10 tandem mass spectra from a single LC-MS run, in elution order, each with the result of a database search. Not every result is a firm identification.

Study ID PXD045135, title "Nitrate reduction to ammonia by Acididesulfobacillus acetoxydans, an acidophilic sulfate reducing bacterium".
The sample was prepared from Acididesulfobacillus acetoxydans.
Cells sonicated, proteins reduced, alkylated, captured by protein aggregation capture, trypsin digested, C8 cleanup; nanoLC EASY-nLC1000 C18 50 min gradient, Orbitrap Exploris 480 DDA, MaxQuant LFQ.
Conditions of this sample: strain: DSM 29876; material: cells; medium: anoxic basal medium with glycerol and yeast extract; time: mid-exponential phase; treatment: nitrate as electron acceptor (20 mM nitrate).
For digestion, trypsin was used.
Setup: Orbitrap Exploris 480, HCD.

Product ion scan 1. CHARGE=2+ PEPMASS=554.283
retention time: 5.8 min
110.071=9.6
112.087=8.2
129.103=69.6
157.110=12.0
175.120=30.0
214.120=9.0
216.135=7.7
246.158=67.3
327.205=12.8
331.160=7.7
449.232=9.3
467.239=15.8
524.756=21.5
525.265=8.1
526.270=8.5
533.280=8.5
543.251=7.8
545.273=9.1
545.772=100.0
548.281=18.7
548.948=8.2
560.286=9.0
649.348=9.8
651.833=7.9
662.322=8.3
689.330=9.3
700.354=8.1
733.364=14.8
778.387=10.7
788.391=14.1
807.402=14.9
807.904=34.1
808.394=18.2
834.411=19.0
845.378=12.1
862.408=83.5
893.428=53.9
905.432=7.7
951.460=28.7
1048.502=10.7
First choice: RYVENAEAR, 99%
Calculated monoisotopic mass: 1106.5469 Da | Share of listed intensity explained: 55% | Backbone bonds with an ion: 8 of 8 | From protein: EXLDI protein (DEACI_1024, A0A8S0WWL7) | Protein's organism: Acididesulfobacillus acetoxydans
Assignments: Imm-R-NH3 = 112.087, y1-H2O = 157.110, y1 = 175.120, y2 = 246.158, y5-NH3 = 543.251, precursor-H2O²⁺ = 545.273, precursor-NH3²⁺ = 545.772, b4 = 548.281, y5 = 560.286, b5 = 662.322, y6 = 689.330, b6 = 733.364, y7 = 788.391, a7 = 834.411, b7-NH3 = 845.378, b7 = 862.408, y8 = 951.460

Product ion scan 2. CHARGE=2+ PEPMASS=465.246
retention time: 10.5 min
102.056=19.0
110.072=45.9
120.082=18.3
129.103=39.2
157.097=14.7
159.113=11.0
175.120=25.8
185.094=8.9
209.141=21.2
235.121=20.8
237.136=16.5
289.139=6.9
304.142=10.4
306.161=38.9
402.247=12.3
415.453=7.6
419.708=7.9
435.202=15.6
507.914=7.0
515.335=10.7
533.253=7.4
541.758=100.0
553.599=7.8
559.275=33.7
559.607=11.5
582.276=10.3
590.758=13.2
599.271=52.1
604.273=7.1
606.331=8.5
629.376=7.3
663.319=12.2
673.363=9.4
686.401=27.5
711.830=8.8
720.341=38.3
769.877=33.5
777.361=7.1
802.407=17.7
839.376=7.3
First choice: GGEGNLNIR, 90%
Calculated monoisotopic mass: 928.4726 Da | Share of listed intensity explained: 13% | Backbone bonds with an ion: 5 of 8 | From protein: Cadmium, cobalt and zinc/H(+)-K(+) antiporter (DEACI_2388, A0A8S0X5J9) | Protein's organism: Acididesulfobacillus acetoxydans
Assignments: Imm-E = 102.056, y1 = 175.120, y3 = 402.247, y4 = 515.335, y5 = 629.376, y6 = 686.401

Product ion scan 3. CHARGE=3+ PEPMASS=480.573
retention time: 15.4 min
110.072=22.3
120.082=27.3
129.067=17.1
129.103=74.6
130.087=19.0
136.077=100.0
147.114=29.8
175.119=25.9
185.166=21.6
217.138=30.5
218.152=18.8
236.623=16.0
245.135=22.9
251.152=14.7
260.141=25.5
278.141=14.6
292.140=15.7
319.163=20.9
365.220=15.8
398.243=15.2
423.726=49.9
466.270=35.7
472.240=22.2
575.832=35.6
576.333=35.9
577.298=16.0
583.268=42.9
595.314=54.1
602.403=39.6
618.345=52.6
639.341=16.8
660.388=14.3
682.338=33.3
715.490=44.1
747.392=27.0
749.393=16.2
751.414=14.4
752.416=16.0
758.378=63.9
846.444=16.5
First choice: LHM(+15.99)GQVYETFAK, 99%
Calculated monoisotopic mass: 1438.6915 Da | Share of listed intensity explained: 53% | Backbone bonds with an ion: 8 of 11 | From protein: Uncharacterized protein (DEACI_0770, A0A8S0XBU8) | Protein's organism: Acididesulfobacillus acetoxydans
Assignments: Imm-H = 110.072, Imm-F = 120.082, y1-H2O = 129.103, y1-NH3 = 130.087, Imm-Y = 136.077, y1 = 147.114, y2 = 218.152, b2 = 251.152, b5²⁺ = 292.140, y3 = 365.220, y4 = 466.270, y5-H2O = 577.298, b5 = 583.268, y5 = 595.314, b6-CH4SO = 618.345, b6 = 682.338, y6 = 758.378

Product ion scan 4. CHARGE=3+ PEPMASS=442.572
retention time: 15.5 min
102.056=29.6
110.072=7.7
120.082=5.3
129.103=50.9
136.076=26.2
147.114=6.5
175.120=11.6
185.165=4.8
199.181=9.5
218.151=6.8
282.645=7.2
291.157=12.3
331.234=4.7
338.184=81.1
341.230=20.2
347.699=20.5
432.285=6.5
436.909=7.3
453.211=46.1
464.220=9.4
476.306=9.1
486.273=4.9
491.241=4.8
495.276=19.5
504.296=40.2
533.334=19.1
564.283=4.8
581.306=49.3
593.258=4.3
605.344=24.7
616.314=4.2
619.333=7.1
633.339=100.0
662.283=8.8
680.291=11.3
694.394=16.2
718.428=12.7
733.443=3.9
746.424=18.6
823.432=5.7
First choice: KGDYESITTIAK, 90%
Calculated monoisotopic mass: 1324.6874 Da | Share of listed intensity explained: 32% | Backbone bonds with an ion: 8 of 11 | From protein: 2-dehydro-3-deoxy-phosphogluconate aldolase (DEACI_0491, A0A8S0X7E2) | Protein's organism: Acididesulfobacillus acetoxydans
Assignments: Imm-E = 102.056, y1-H2O = 129.103, Imm-Y = 136.076, y1 = 147.114, y2 = 218.151, y3 = 331.234, y4 = 432.285, b4 = 464.220, y5 = 533.334, b11-H2O²⁺ = 581.306, b5 = 593.258, b6-H2O = 662.283, b6 = 680.291, y7 = 733.443
Probably mixed in: RLAYEIKDYR/3 at m/z 442.91, with y1 = 175.120, y2 = 338.184, b3 = 341.230, y3 = 453.211, b4 = 504.296, b5 = 633.339, y5 = 694.394, b6 = 746.424, y6 = 823.432

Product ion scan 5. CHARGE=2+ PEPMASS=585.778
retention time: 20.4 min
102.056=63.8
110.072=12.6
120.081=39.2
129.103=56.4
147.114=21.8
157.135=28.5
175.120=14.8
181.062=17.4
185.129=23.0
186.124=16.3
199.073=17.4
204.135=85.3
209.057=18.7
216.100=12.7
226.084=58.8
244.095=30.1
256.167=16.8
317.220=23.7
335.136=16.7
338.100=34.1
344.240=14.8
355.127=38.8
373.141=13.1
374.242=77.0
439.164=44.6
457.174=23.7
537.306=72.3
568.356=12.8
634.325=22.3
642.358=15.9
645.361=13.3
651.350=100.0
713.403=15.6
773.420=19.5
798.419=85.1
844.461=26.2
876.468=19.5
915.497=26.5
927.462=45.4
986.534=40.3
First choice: ENEFNYGLGK, 99%
Calculated monoisotopic mass: 1169.5353 Da | Share of listed intensity explained: 66% | Backbone bonds with an ion: 8 of 9 | From protein: CoB--CoM heterodisulfide reductase iron-sulfur subunit A 2 (DEACI_0456, A0A8S0XUX4) | Protein's organism: Acididesulfobacillus acetoxydans
Assignments: a1 = 102.056, Imm-F = 120.081, y1-H2O = 129.103, y1 = 147.114, y2-H2O = 186.124, y2 = 204.135, a2 = 216.100, b2-H2O = 226.084, b2 = 244.095, y3 = 317.220, int NYG = 335.136, b3-H2O = 355.127, b3 = 373.141, y4 = 374.242, y5 = 537.306, y6-NH3 = 634.325, y6 = 651.350, y7 = 798.419, y8 = 927.462

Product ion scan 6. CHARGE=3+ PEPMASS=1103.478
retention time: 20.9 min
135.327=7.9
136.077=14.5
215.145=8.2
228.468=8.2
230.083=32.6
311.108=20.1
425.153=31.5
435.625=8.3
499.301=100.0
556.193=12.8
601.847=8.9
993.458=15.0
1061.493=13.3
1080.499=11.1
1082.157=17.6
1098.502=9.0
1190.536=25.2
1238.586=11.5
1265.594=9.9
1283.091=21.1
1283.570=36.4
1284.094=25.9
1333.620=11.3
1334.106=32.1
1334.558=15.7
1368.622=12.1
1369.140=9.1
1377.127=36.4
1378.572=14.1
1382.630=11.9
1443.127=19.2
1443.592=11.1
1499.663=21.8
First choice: YM(+15.99)NMSTGQGDSRGPWNQGSGTSYESDPNLR, 90%
Calculated monoisotopic mass: 3307.3895 Da | Share of listed intensity explained: 55% | Backbone bonds with an ion: 11 of 29 | From protein: Catalase (DEACI_1296, A0A8S0VWA6) | Protein's organism: Acididesulfobacillus acetoxydans
Assignments: Imm-Y = 136.077, b2 = 311.108, b3 = 425.153, y4 = 499.301, b4 = 556.193, y8 = 993.458, y9 = 1080.499, y22²⁺ = 1190.536, y11 = 1238.586, y24²⁺ = 1283.091, y25²⁺ = 1333.620, y26-NH3²⁺ = 1368.622, y26²⁺ = 1377.127, y13 = 1382.630, y28²⁺ = 1499.663

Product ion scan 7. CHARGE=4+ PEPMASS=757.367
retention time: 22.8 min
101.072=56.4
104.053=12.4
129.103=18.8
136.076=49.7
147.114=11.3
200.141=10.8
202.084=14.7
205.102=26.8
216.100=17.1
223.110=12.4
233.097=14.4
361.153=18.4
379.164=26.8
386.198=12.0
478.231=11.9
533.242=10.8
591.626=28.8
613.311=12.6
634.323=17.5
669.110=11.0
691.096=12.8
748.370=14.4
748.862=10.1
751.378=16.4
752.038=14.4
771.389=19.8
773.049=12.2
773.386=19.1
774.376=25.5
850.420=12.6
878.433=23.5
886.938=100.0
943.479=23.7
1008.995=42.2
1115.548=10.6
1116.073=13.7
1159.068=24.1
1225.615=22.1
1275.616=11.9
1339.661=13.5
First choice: YSQVTMSNVMLPQHANPSGNVHGGEIMK, 90%
Calculated monoisotopic mass: 3025.4208 Da | Share of listed intensity explained: 82% | Backbone bonds with an ion: 13 of 27 | From protein: Acyl-CoA hydrolase (DEACI_0894, A0A8S0WEL1) | Protein's organism: Acididesulfobacillus acetoxydans
Assignments: Imm-Q = 101.072, Imm-M = 104.053, y1-H2O = 129.103, Imm-Y = 136.076, y1 = 147.114, int SN = 202.084, int SQ = 216.100, a2 = 223.110, b2-H2O = 233.097, b3-H2O = 361.153, b3 = 379.164, y7²⁺ = 386.198, b4 = 478.231, y17³⁺ = 591.626, y12²⁺ = 613.311, y6 = 634.323, y7 = 771.389, y22³⁺ = 773.049, y22³⁺ isotope = 773.386, y15²⁺ = 774.376, y24³⁺ = 850.420, y17-NH3²⁺ = 878.433, y17²⁺ = 886.938, y18²⁺ = 943.479, y19²⁺ = 1008.995, y21²⁺ = 1115.548, y22²⁺ = 1159.068, y12 = 1225.615, y13 = 1339.661

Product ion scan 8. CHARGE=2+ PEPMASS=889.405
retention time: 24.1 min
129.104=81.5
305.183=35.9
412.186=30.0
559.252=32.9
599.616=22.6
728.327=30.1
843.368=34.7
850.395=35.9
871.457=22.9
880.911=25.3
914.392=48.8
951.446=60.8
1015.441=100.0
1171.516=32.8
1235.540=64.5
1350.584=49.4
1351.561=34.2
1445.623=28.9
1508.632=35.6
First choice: VGLGTDGYTADM(+15.99)FESAK, 90%
Calculated monoisotopic mass: 1776.7876 Da | Share of listed intensity explained: 65% | Backbone bonds with an ion: 7 of 16 | From protein: Amidohydrolase family (DEACI_0295, A0A8S0VYG4) | Protein's organism: Acididesulfobacillus acetoxydans
Assignments: a2 = 129.104, y3 = 305.183, y6 = 728.327, y7 = 843.368, y8-CH4SO = 850.395, y8 = 914.392, y9-CH4SO = 951.446, y9 = 1015.441, y11 = 1235.540, y14 = 1508.632

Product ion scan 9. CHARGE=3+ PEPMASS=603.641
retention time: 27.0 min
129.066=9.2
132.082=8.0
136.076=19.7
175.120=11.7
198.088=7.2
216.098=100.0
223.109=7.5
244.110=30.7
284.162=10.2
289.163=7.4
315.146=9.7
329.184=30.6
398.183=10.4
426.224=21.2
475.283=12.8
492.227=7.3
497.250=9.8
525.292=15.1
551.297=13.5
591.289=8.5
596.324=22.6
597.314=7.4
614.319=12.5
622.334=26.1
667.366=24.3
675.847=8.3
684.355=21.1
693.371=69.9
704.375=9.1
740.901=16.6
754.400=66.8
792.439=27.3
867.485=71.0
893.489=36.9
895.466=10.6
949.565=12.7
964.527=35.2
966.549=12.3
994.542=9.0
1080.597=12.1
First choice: YSSMIYDPVHLQVTR, 60% / none of these, 40%
Assignments: Imm-Y = 136.076, y1 = 175.120, a2 = 223.109, y8²⁺ = 475.283, y10²⁺ = 614.319, y8 = 949.565
Probably mixed in: TNILGTENVLSAAVHNR/3 at m/z 603.66, with b2 = 216.098, y2 = 289.163, b3 = 329.184, y3 = 426.224, y4 = 525.292, y5 = 596.324, y6 = 667.366, y7 = 754.400, y8 = 867.485, y9 = 966.549, y10 = 1080.597

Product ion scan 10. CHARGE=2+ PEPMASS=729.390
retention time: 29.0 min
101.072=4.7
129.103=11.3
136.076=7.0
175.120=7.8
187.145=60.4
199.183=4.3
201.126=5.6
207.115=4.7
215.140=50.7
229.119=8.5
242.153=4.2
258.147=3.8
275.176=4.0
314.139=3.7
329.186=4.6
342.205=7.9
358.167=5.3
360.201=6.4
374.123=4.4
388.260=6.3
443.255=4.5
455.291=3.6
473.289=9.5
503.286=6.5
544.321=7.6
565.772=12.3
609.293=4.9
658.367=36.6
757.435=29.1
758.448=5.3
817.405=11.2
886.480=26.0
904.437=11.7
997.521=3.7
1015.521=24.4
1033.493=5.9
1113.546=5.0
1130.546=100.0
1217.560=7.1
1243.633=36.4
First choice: TLIDEEVNALNAR, 99%
Calculated monoisotopic mass: 1456.7522 Da | Share of listed intensity explained: 78% | Backbone bonds with an ion: 10 of 12 | From protein: Phenylalanine--tRNA ligase beta subunit (pheT, A0A8S0WEA0) | Protein's organism: Acididesulfobacillus acetoxydans
Assignments: y1 = 175.120, a2 = 187.145, int ID-CO = 201.126, b2 = 215.140, int ID = 229.119, int LID = 342.205, y3 = 360.201, int DEE = 374.123, b4 = 443.255, y4 = 473.289, y5 = 544.321, y10²⁺ = 565.772, y6 = 658.367, y7 = 757.435, y8 = 886.480, y9-H2O = 997.521, y9 = 1015.521, y10 = 1130.546, y11 = 1243.633